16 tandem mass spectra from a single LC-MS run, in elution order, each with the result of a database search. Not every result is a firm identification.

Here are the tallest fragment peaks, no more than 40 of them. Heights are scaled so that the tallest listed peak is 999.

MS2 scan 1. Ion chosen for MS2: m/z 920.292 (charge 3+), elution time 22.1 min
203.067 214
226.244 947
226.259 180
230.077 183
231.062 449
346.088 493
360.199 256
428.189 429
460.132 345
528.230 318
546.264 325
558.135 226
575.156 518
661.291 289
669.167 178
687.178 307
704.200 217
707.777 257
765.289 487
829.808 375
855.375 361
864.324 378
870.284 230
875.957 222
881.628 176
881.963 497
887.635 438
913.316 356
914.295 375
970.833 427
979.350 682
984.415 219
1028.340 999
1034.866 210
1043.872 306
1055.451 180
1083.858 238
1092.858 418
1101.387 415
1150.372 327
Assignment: DDDNDEDDS[Phospho]EDDDEAEGHDGEAGGR
Certainty: 99%
Calculated monoisotopic mass: 2757.8544 Da | Bond coverage: 16 of 24 | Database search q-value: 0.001 | Stretches of unproven order: D12-E14, G17-H18, G20-E21, A22-R25
Explained peaks: 203.07 a_2+, 230.08 DN internal, 231.06 b_2+, 346.09 b_3+, 360.20 y_4+, 428.19 y_9++, 460.13 b_4+, 528.23 y_11++, 546.26 y_6+, 558.14 b_5-NH3+, 575.16 b_5+, 661.29 y_7+, 687.18 b_6-NH3+, 704.20 b_6+, 707.78 y_14++, 765.29 y_15++, 829.81 y_16++, 855.38 y_9+, 864.32 y_17-H3PO4++, 887.64 prec-H3PO4+++, 913.32 y_17++, 914.30 prec-H2O+++, 970.83 y_18++, 979.35 y_19-H3PO4++, 984.42 y_10+, 1028.34 y_19++, 1043.87 y_20-H3PO4++, 1055.45 y_11+, 1083.86 y_20-H2O++, 1092.86 y_20++, 1101.39 y_21-H3PO4++, 1150.37 y_21++

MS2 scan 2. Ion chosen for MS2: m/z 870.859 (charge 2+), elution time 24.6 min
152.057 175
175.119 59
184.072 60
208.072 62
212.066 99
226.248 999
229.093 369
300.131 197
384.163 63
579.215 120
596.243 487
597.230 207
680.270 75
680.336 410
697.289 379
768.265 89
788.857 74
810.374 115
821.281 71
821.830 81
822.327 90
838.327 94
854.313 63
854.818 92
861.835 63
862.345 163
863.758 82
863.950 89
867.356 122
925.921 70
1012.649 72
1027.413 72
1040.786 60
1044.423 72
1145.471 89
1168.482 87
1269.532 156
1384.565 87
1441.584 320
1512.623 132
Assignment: NNAGDTN[Deamidated]NEITPDHNN
Certainty: 50%
Competing matches: NNAGDTNN[Deamidated]EITPDHNN (45%)
The site of the modification is ambiguous.
Explained peaks (top candidate): 212.07 b_2-NH3+, 229.09 b_2+, 300.13 b_3+, 384.16 y_3+, 579.22 y_5-NH3+, 596.24 y_5+, 680.27 y_6-NH3+, 697.29 y_6+, 810.37 y_7+, 862.35 prec-NH3++, 1044.42 b_10+, 1145.47 b_11+, 1168.48 y_10+, 1269.53 y_11+, 1384.57 y_12+, 1441.58 y_13+, 1512.62 y_14+

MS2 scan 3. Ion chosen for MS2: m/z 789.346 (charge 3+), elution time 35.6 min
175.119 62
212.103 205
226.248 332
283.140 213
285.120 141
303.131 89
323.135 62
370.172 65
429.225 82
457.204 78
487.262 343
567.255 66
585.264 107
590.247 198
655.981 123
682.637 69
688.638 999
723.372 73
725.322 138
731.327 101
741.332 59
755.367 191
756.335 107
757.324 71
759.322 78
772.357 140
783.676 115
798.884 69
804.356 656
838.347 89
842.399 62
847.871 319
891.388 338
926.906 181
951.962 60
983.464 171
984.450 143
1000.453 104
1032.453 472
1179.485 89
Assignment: SSQPNASSPPPHPPM[Oxidation]PSS[Phospho]PSQR
Certainty: 70%
Competing matches: SSQPNASSPPPHPPM[Oxidation]PS[Phospho]SPSQR (20%)
The site of the modification is ambiguous.
Explained peaks (top candidate): 175.12 y_1+, 212.10 PN internal, 283.14 PNA internal, 285.12 b_3-H2O+, 303.13 b_3+, 370.17 PNAS internal, 429.23 PPPH internal, 457.20 PNASS internal, 487.26 y_4+, 567.26 b_6-H2O+, 585.26 b_6+, 590.25 y_10++, 688.64 y_19+++, 731.33 a_8+, 755.37 y_14-H3PO4++, 756.34 b_15-NH3++, 759.32 b_8+, 772.36 y_14-CH4SO++, 783.68 prec-NH3+++, 798.88 y_15-H3PO4++, 804.36 y_14++, 838.35 y_7+, 842.40 y_16-H3PO4++, 847.87 y_15++, 891.39 y_16++, 926.91 y_17++, 983.46 y_19-H3PO4++, 984.45 y_9-H3PO4+, 1000.45 y_19-CH4SO++, 1032.45 y_19++, 1179.49 y_10+

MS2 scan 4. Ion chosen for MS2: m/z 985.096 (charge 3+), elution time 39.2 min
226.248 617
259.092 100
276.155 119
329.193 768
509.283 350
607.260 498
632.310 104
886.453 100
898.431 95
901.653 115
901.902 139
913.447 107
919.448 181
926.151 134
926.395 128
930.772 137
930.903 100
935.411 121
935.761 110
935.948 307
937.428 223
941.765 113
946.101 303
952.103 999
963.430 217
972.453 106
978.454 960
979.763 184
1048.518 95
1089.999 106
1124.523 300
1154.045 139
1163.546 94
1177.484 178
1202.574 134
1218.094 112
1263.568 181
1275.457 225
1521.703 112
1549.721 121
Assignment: KSQVQESVSNDTM[Oxidation]VKPDSSTT[Phospho]PT[Phospho]PGR via the M+1 peak
Certainty: 30%
Competing matches: KSQVQESVSNDTM[Oxidation]VKPDSS[Phospho]TTPT[Phospho]PGR via the M+1 peak (15%); KSQVQESVSNDTM[Oxidation]VKPDS[Phospho]STTPT[Phospho]PGR via the M+1 peak (15%)
The site of the modification is ambiguous.
Explained peaks (top candidate): 329.19 y_3+, 509.28 y_5-H3PO4+, 607.26 y_5+, 886.45 b_8+, 952.10 prec-H3PO4+++, 963.43 prec-CH4SO+++, 1124.52 b_21-H3PO4++, 1177.48 y_11-H3PO4+, 1202.57 b_11+, 1263.57 b_23-H3PO4++, 1275.46 y_11+, 1549.72 b_14+

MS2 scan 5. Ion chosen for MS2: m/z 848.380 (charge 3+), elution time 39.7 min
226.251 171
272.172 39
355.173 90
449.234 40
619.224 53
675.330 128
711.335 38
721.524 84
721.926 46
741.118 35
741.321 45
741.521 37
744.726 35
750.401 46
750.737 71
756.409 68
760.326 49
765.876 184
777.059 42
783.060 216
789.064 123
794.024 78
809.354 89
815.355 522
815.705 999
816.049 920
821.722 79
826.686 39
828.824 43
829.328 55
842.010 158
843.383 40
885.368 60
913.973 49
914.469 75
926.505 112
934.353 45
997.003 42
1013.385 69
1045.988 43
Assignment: RES[Phospho]PS[Phospho]PAKPSRPS[Phospho]PSQQTIPR
Certainty: 70%
Competing matches: RES[Phospho]PS[Phospho]PAKPS[Phospho]RPSPSQQTIPR (15%)
The site of the modification is ambiguous.
Explained peaks (top candidate): 272.17 y_2+, 355.17 b_3-H3PO4+, 619.22 b_5-H3PO4+, 760.33 b_13-H3PO4++, 765.88 y_13++, 913.97 y_16++, 914.47 y_16++ isotope, 926.51 y_8+, 997.00 y_18-H3PO4++, 1013.39 b_8+, 1045.99 y_18++

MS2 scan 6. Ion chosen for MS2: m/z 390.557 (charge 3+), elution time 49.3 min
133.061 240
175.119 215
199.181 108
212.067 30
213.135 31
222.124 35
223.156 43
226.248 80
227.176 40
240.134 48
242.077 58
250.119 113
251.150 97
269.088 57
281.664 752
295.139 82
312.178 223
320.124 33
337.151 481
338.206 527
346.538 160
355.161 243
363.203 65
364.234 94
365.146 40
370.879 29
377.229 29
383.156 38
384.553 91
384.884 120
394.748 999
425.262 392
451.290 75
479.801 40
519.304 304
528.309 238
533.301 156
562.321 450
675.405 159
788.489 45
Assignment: D[Dehydrated]NGLLLHIHR
Certainty: 85%
Calculated monoisotopic mass: 1168.6465 Da | Bond coverage: 8 of 9 | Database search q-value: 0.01 | Stretches of unproven order: D1-N2
Explained peaks: 175.12 y_1+, 199.18 LL-CO internal, 212.07 b_2+, 213.14 y_3++, 223.16 LH-CO internal, 227.18 LL internal, 251.15 LH internal, 269.09 b_3+, 281.66 y_4++, 312.18 y_2+, 338.21 y_5++, 364.23 LLH internal, 365.15 b_4-NH3+, 384.55 prec-H2O+++, 384.88 prec-NH3+++, 394.75 y_6++, 425.26 y_3+, 451.29 y_7++, 479.80 y_8++, 528.31 y_9-NH3++, 562.32 y_4+, 675.41 y_5+, 788.49 y_6+

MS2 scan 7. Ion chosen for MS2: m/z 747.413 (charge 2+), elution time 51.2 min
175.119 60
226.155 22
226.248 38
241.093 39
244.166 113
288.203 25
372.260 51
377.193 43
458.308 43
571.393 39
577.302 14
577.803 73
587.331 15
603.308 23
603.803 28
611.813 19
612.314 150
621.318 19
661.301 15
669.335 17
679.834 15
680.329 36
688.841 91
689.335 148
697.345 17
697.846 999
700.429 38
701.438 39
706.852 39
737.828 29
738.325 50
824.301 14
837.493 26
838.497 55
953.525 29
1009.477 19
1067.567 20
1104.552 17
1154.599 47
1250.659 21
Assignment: YGRPLLGC[Trioxidation]TIKPK
Certainty: 35%
Explained peaks: 226.16 y_2-H2O+, 244.17 y_2+, 372.26 y_3+, 377.19 b_3+, 587.33 b_5+, 1009.48 b_9+, 1104.55 b_10-H2O+, 1250.66 b_11+

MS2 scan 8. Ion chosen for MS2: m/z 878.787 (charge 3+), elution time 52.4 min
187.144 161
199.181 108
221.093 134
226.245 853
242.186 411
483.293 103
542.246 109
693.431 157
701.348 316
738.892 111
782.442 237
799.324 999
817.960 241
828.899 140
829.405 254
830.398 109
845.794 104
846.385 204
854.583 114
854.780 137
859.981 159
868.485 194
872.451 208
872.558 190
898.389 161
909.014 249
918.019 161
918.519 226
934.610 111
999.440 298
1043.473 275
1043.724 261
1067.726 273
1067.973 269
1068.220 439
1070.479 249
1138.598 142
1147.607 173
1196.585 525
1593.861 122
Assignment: LKPVGTKPIPETSGSAATVPESS[Phospho]TAK via the M+1 peak
Certainty: 25%
Competing matches: LKPVGTKPIPETSGSAATVPES[Phospho]STAK via the M+1 peak (25%); LKPVGTKPIPETSGSAATVPESST[Phospho]AK via the M+1 peak (10%)
The site of the modification is ambiguous.
Explained peaks (top candidate): 242.19 b_2+, 483.29 PVGTK internal, 701.35 y_7-H3PO4+, 782.44 b_16++, 799.32 y_7+, 817.96 b_17++, 845.79 prec-H3PO4+++, 868.49 b_18++, 872.45 prec-H2O+++, 898.39 y_8+, 909.01 b_19-H2O++, 918.02 b_19++, 918.52 b_19++ isotope, 934.61 b_9+, 999.44 y_9+, 1070.48 y_10+, 1147.61 y_24-H3PO4++, 1196.59 y_24++

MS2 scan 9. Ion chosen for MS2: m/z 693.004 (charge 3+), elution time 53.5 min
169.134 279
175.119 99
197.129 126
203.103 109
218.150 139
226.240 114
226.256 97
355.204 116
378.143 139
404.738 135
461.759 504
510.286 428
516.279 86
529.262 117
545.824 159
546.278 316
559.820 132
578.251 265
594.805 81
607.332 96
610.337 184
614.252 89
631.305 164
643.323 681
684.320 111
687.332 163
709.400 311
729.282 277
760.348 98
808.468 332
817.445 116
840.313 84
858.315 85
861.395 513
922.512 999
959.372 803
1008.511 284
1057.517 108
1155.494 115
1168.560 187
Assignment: VERPQVVNPVTEN[Deamidated]GGS[Phospho]VSK
Certainty: 85%
Calculated monoisotopic mass: 2075.9889 Da | Bond coverage: 8 of 18 | Stretches of unproven order: V1-Q5, T11-E12, G14-K19
Explained peaks: 169.13 PV-CO internal, 197.13 PV internal, 355.20 b_6++, 404.74 b_7++, 461.76 b_8++, 510.29 b_9++, 516.28 y_6-H3PO4+, 529.26 y_11-H3PO4++, 559.82 b_10++, 578.25 y_11++, 610.34 b_5+, 614.25 y_6+, 631.31 y_7-H3PO4+, 687.33 prec-NH3+++, 709.40 b_6+, 729.28 y_7+, 760.35 y_8-H3PO4+, 808.47 b_7+, 840.31 y_8-H2O+, 861.40 y_9-H3PO4+, 922.51 b_8+, 959.37 y_9+, 1057.52 y_11-H3PO4+, 1155.49 y_11+

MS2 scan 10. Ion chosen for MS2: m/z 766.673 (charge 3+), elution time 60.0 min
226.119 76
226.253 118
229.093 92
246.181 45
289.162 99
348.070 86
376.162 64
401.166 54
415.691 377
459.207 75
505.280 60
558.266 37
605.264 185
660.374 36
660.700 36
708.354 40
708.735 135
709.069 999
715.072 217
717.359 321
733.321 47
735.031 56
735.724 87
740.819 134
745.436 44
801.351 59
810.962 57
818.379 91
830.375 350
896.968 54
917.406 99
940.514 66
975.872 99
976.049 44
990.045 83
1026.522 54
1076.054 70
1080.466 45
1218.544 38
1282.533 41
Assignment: NNFSLNQPTSDYSPQGGSN[Deamidated]GGR
Certainty: 85%
Calculated monoisotopic mass: 2296.9945 Da | Bond coverage: 10 of 21 | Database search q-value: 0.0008 | Stretches of unproven order: S4-Q7, P8-T9, S10-D11, G16-N19, G20-R22
Explained peaks: 229.09 b_2+, 289.16 y_3+, 376.16 b_3+, 401.17 PTSD internal, 415.69 y_9++, 459.21 y_10++, 558.27 b_5-H2O+, 605.26 y_7+, 733.32 y_8+, 740.82 y_15++, 801.35 b_7-NH3+, 818.38 b_7+, 830.38 y_9+, 917.41 y_10+, 1080.47 y_11+, 1218.54 b_11+, 1282.53 y_13+

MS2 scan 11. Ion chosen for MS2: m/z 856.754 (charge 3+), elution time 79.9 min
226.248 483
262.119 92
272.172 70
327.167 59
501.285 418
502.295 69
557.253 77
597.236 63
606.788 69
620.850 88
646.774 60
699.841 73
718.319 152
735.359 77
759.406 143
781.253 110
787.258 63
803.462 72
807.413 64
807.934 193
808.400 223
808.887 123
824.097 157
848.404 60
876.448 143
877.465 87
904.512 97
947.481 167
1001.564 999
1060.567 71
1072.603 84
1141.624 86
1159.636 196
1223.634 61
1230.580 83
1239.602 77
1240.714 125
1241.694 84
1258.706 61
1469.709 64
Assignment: MKDNQTPTQS[Phospho]VVSAPTSTLQNLK
Certainty: 55%
Competing matches: MKDNQTPT[Phospho]QSVVSAPTSTLQNLK (30%)
The site of the modification is ambiguous.
Explained peaks (top candidate): 327.17 QTP internal, 501.29 y_9++, 502.30 y_4+, 557.25 b_10-H3PO4++, 597.24 b_10-H2O++, 606.79 b_11-H3PO4++, 620.85 y_12-H2O++, 646.77 b_11-H2O++, 699.84 b_13-H3PO4++, 718.32 b_6+, 735.36 b_14-H3PO4++, 803.46 y_7+, 824.10 prec-H3PO4+++, 904.51 y_8+, 1001.56 y_9+, 1072.60 y_10+, 1141.62 y_11-H2O+, 1159.64 y_11+, 1258.71 y_12+, 1469.71 b_14-H3PO4+

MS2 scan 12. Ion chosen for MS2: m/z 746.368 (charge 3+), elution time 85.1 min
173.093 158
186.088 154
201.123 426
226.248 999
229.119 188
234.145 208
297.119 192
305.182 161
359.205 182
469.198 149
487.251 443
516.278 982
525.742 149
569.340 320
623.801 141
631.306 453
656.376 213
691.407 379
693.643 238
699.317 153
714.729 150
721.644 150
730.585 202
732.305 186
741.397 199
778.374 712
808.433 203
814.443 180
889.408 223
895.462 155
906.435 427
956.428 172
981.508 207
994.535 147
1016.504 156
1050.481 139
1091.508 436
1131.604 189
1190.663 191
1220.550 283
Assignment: ATTNVW[Trp->Kynurenin]LQVEGQQFDPNASK
Certainty: 85%
Calculated monoisotopic mass: 2236.0760 Da | Bond coverage: 10 of 19 | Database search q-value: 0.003 | Stretches of unproven order: A1-T2, T3-V5, W6-V9, G11-Q12, P16-N17, S19-K20
Explained peaks: 173.09 b_2+, 186.09 GQ internal, 201.12 VE-CO internal, 229.12 VE internal, 234.15 y_2+, 305.18 y_3+, 487.25 b_5+, 516.28 y_5+, 631.31 y_6+, 778.37 y_7+, 889.41 y_8-NH3+, 906.44 y_8+, 1091.51 y_10+, 1220.55 y_11+

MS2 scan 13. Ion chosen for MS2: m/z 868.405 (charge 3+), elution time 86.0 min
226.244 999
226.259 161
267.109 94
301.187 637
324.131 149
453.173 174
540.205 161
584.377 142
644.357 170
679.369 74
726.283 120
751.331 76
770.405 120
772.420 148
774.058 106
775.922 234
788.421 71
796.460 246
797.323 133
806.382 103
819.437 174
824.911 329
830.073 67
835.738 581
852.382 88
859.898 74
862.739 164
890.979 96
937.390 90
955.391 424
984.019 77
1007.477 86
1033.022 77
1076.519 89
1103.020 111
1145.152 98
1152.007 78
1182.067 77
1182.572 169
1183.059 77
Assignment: GEHESWAASPPS[Phospho]PSGLHPN[Deamidated]GLLPGK
Certainty: 90%
Calculated monoisotopic mass: 2602.1853 Da | Bond coverage: 11 of 24 | Stretches of unproven order: G1-E2, A8-S9, P10-S12, P13-H17, P18-N19, G20-L22, P23-K25
Explained peaks: 267.11 EH internal, 301.19 y_3+, 324.13 b_3+, 453.17 b_4+, 540.21 b_5+, 584.38 y_6+, 644.36 y_13++, 726.28 b_6+, 775.92 y_16-H3PO4++, 796.46 y_8+, 797.32 b_7+, 806.38 y_23+++, 819.44 y_17-H3PO4++, 824.91 y_16++, 835.74 prec-H3PO4+++, 937.39 b_9-H2O+, 955.39 b_9+, 1103.02 b_22-H3PO4++, 1152.01 b_22++

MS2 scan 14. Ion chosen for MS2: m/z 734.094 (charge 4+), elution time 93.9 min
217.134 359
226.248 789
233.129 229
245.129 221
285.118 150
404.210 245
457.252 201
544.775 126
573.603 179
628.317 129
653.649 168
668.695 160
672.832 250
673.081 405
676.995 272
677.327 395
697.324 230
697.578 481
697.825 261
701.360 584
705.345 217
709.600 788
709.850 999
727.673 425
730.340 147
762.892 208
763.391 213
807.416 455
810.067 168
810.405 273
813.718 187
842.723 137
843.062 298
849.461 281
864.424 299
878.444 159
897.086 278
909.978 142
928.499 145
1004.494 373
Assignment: FPYSAQN[Deamidated]GSLHQLHHIGS[Phospho]APSGFFPR
Certainty: 75%
Explained peaks: 217.13 a_2+, 245.13 b_2+, 404.21 y_7++, 573.60 b_15+++, 697.32 y_25++++, 697.58 y_25++++ isotope, 697.83 y_25++++ 2nd isotope, 709.60 prec-H3PO4++++, 709.85 prec-H3PO4++++ isotope, 807.42 y_7+, 813.72 y_22+++, 842.72 y_23+++, 843.06 y_23+++ isotope, 878.44 y_8+, 897.09 y_24+++, 1004.49 y_10-H3PO4+

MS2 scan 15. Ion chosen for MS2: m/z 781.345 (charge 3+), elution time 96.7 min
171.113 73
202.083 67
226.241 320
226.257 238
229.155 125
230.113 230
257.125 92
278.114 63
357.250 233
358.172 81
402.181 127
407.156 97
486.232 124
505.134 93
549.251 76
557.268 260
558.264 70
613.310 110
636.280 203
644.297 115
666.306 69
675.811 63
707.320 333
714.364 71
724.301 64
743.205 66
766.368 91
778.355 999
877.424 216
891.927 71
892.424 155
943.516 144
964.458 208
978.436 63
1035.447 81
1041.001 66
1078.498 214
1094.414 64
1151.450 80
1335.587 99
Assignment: TQQQASS[Phospho]PGEGLNSVAASFHVM[Oxidation]
Certainty: 95%
Calculated monoisotopic mass: 2341.0046 Da | Bond coverage: 15 of 21 | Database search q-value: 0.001 | Stretches of unproven order: T1-Q2, P8-E10, G11-L12, H20-M22
Explained peaks: 171.11 GL internal, 202.08 NS internal, 230.11 b_2+, 257.13 QQ internal, 358.17 b_3+, 402.18 y_3+, 486.23 b_4+, 549.25 y_4+, 557.27 b_5+, 636.28 y_5+, 644.30 b_6+, 707.32 y_6+, 766.37 y_15++, 778.36 y_7+, 877.42 y_8+, 964.46 y_9+, 1078.50 y_10+, 1094.41 b_10+

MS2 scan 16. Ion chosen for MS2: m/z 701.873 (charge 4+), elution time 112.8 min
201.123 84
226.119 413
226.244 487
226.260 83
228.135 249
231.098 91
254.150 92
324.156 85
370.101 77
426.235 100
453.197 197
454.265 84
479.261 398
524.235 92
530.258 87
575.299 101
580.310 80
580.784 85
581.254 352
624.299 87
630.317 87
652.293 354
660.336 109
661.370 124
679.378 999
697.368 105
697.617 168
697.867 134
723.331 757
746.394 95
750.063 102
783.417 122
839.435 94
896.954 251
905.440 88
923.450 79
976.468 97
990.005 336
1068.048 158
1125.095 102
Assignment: LNTEVLGVSVDSVFSHLAW[Trp->Kynurenin]VQTDRK
Certainty: 35%
Explained peaks: 228.14 b_2+, 630.32 y_5-NH3+, 660.34 y_17+++, 697.37 prec-H2O++++, 697.62 prec-NH3++++, 697.87 prec-NH3++++ isotope, 746.39 y_12++, 750.06 y_20+++, 839.44 y_14++, 896.95 y_15++, 990.01 y_17++, 1068.05 y_19++

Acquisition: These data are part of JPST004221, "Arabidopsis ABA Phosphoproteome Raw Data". The sample analysed here came from Arabidopsis thaliana. Experimental condition: strain: Col-0; genotype: wild type; material: shoot; treatment: abscisic acid (ABA); dose: 50 µM; time: 90 min; extract: phosphopeptide enrichment (HAMMOC). Digest: trypsin. Precursors were fragmented using HCD; instrument: Q Exactive.